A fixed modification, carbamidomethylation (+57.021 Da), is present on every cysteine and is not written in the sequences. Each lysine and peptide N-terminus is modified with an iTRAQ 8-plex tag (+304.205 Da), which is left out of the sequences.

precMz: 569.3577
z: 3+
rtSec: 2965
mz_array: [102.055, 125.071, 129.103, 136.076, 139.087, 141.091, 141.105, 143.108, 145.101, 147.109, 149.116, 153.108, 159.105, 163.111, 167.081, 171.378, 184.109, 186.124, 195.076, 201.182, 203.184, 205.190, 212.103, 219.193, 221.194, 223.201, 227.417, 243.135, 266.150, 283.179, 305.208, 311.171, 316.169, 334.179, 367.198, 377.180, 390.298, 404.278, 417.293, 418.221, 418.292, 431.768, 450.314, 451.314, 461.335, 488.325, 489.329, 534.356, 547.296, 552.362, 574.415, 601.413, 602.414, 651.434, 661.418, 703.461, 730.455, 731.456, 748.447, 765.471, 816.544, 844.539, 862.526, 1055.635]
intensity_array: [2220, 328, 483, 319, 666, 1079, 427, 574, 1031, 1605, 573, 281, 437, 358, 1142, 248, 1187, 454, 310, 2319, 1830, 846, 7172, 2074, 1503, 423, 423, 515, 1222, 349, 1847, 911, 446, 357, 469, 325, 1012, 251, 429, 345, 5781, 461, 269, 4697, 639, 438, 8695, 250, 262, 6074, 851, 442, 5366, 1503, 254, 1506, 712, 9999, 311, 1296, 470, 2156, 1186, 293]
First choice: LALELPNVTK (confidence 0.99)
Mass error: -5.1 ppm
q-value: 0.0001
Residues whose order the peaks leave open: none
Annotation: y1 = 451.314; y2 = 552.362; y3 = 651.434; y4 = 765.471; y5 = 862.526; y5++ = 431.768; b1 = 418.292; b2 = 489.329; b3 = 602.414; b4 = 731.456; b5 = 844.539; b7 = 1055.635; y2-H2O = 534.356; y4-NH3 = 748.447; a1 = 390.298; a2 = 461.335; a3 = 574.415; a4 = 703.461; a5 = 816.544; internal-PN = 212.103; internal-PNV = 311.171; imm. E = 102.055; whole tag = 305.208

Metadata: The analysed material came from Capra hircus. Sample conditions: strain: Anhui white goat; material: ovary; itraq mix: prepubertal and pubertal ovaries. The digesting enzyme was trypsin. Acquisition was done on Q Exactive HF.